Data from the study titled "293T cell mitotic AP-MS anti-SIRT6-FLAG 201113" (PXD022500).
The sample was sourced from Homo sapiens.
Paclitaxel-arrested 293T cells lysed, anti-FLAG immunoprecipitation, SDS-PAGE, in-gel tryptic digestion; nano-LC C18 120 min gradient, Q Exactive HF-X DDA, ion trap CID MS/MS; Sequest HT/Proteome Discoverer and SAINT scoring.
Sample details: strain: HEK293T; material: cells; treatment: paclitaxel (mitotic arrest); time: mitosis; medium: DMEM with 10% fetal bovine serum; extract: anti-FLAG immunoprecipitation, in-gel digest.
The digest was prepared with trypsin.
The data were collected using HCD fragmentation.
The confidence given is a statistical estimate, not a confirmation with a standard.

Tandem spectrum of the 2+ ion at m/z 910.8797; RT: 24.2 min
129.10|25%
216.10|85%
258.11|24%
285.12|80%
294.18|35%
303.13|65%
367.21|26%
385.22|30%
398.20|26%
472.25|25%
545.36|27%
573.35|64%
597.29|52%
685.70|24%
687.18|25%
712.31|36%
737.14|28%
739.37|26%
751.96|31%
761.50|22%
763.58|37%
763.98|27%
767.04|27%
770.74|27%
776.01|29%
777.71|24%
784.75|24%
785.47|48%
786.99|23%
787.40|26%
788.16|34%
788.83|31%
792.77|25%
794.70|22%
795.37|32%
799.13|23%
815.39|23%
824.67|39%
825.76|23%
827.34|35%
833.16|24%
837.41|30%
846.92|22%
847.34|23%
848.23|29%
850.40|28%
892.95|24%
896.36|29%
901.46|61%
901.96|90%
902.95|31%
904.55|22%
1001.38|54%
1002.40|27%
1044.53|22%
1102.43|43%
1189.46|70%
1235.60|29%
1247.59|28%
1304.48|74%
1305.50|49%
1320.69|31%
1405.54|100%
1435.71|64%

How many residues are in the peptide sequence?
16 residues long.

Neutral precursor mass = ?
1819.745 Da, from (m/z − 1.00728) × 2.

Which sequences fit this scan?
TNSLTDSTC(+71.04)DDSSEFK (high, 90%)

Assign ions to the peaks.
1405.54 = y12, 216.10 = b2, 285.12 = b3-H2O, 1304.48 = y11, 1189.46 = y10, 303.13 = b3, 1001.38 = y8, 597.29 = y5, 1102.43 = y9, 712.31 = y6, 294.18 = y2, 827.34 = y7, 398.20 = b4-H2O, 129.10 = y1-H2O

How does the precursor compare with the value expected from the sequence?
Calculated m/z 910.8782 implies an error of +1.7 ppm.

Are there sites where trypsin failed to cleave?
Count: 0.

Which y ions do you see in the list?
y2, y5, y6, y7, y8, y9, y10, y11 and y12.

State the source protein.
E3 ubiquitin-protein ligase MYCBP2 (MYCBP2, O75592), residues 2943 to 2958.